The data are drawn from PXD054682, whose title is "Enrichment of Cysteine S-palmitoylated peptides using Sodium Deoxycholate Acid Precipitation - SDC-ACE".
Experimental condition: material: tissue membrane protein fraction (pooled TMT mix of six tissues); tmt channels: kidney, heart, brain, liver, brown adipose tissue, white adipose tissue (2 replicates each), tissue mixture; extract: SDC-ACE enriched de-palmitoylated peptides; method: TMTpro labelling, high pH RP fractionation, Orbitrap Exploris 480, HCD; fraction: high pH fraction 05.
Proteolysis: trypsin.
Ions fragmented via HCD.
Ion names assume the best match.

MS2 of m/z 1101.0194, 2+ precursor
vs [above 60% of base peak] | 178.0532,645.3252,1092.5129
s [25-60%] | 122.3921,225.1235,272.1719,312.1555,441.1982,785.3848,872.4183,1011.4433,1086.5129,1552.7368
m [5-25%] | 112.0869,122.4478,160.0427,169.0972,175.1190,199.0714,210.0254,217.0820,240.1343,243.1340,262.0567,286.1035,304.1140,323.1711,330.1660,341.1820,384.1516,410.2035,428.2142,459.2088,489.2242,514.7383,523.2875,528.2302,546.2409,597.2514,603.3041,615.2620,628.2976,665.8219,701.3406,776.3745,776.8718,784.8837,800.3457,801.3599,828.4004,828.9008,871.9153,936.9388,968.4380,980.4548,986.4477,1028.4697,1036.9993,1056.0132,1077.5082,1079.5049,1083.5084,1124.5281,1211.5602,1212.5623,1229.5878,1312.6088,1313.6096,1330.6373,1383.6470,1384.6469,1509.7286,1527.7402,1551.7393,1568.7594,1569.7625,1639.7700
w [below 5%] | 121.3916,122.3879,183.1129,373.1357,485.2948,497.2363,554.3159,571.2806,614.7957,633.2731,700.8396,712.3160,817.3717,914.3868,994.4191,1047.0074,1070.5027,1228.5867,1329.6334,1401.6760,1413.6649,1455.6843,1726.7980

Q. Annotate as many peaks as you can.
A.
* 175.12 = y1 +R
* 272.17 = y2 +P
* 485.29 = y4 +GR
* 645.33 = y5 +C(+57.02)
* 817.37 = y7 +GD
* 1028.47 = y9 +PN
* 571.28 = y10^2 +L
* 1228.59 = y11 +S
* 614.80 = y11^2
* 1329.63 = y12 +T
* 700.84 = y13^2 +A
* 1568.76 = y15 +PA
* 784.88 = y15^2
* 828.40 = y16^2 +S
* 871.92 = y17^2 +S
* 243.13 = b2 +(+42.01)-SI
* 330.17 = b3 +S
* 459.21 = b4 +E
* 546.24 = b5 +S
* 633.27 = b6 +S
* 801.36 = b8 +PA
* 628.30 = y5-NH3
* 800.35 = y7-NH3
* 914.39 = y8-NH3
* 1011.44 = y9-NH3
* 1124.53 = y10-NH3
* 1211.56 = y11-NH3
* 1312.61 = y12-NH3
* 1383.65 = y13-NH3
* 1551.74 = y15-NH3
* 776.37 = y15-NH3^2
* 225.12 = b2-H2O
* 312.16 = b3-H2O
* 441.20 = b4-H2O
* 528.23 = b5-H2O
* 615.26 = b6-H2O
* 712.32 = b7-H2O
* 1092.51 = parent-NH3^2
* 169.10 = internal-PA
* 199.07 = internal-SE-H2O
* 217.08 = internal-SE
* 240.13 = internal-PAA
* 286.10 = internal-SES-H2O
* 304.11 = internal-SES
* 341.18 = internal-PAAT
* 384.15 = internal-PNGD
* 428.21 = internal-PAATS
* 112.09 = imm R-NH3
* 701.34 = y13^2 iso1
* 776.87 = y15-NH3^2 iso1
* 1212.56 = y11-NH3 iso1
* 1229.59 = y11 iso1
* 1313.61 = y12-NH3 iso1
* 1384.65 = y13-NH3 iso1

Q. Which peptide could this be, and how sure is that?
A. (+42.01)-SISESSPAATSLPNGDC(+57.02)GRPR, 99%

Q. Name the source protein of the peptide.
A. Adenylosuccinate synthetase isozyme 2 (Adss2, P46664, Mus musculus), residues 2 to 22.

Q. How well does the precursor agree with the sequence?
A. The expected m/z is 1101.0162, making the error +2.9 ppm.

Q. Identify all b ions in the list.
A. b2, b3, b4, b5, b6 and b8.